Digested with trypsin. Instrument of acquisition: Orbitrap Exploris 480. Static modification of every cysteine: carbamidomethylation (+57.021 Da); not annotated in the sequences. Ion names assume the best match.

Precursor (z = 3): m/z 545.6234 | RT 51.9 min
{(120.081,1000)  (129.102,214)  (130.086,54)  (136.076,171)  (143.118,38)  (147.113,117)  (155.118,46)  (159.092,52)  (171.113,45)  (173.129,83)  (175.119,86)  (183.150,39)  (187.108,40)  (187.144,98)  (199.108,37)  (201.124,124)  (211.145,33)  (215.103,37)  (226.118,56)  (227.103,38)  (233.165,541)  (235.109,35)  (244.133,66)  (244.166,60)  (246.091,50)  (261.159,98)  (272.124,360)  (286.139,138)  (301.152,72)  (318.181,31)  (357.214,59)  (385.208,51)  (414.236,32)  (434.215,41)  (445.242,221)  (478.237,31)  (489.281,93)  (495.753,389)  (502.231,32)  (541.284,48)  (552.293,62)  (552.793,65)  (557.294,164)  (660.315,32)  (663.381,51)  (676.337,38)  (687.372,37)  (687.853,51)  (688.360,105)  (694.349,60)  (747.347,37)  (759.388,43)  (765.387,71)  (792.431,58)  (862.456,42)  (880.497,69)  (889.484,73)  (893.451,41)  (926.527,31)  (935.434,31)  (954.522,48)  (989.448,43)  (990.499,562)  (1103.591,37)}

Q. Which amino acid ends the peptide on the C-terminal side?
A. It is lysine (K).

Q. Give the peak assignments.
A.
147.113,y1
244.166,y2
557.294,y5
694.349,y6
765.387,y7
893.451,y8
990.499,y9
495.753,y9++
1103.591,y10
552.293,y10++
687.853,y13++
261.159,b2
318.181,b3
129.102,y1-H2O
130.086,y1-NH3
676.337,y6-H2O
233.165,a2
143.118,int(LG-CO)
171.113,int(LG)
183.150,int(LP-CO)
187.108,int(DV-CO)
199.108,int(PE-CO)
211.145,int(LP)
215.103,int(DV)
226.118,int(PQ)
227.103,int(PE)
272.124,int(GDV)
286.139,int(LGD)
385.208,int(LGDV)
434.215,int(PQAH)
120.081,imm(F)
552.793,y10++ isotope

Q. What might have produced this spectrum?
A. FLGDVLPQAHPESPK
ID confidence: very high
Competing matches: nothing close